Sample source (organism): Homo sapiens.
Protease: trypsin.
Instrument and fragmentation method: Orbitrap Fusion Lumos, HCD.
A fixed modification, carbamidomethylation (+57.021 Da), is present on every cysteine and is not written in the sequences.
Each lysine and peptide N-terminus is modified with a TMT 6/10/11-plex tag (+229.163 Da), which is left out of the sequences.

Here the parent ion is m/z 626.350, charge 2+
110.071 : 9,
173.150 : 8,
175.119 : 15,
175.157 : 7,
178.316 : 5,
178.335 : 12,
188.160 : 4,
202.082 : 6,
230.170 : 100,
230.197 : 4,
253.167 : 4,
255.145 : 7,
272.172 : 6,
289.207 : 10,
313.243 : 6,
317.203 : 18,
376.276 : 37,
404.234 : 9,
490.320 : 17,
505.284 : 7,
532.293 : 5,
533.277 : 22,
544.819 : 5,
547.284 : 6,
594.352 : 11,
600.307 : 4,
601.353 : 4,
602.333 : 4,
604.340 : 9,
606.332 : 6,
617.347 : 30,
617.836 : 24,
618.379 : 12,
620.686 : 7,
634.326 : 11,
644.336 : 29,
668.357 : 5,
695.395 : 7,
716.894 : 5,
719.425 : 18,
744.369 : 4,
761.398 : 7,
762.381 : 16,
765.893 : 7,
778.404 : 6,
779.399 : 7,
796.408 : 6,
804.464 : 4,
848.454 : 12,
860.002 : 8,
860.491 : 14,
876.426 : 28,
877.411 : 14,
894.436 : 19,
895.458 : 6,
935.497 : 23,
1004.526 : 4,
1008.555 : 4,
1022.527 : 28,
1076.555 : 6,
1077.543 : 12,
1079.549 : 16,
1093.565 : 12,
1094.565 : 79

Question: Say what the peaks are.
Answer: 230.170 -> whole tag, 289.207 -> a_1+, 317.203 -> b_1+, 376.276 -> y_1+, 404.234 -> b_2+, 490.320 -> y_2+, 505.284 -> a_3+, 533.277 -> b_3+, 601.353 -> y_3-NH3+, 606.332 -> a_4+, 617.347 -> precursor-H2O++, 617.836 -> precursor-NH3++, 618.379 -> y_3+, 634.326 -> b_4+, 719.425 -> y_4+, 744.369 -> b_5-H2O+, 762.381 -> b_5+, 876.426 -> b_6+, 935.497 -> y_6+

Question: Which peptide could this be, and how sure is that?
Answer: SSQ[Deamidated]TQNK - 99%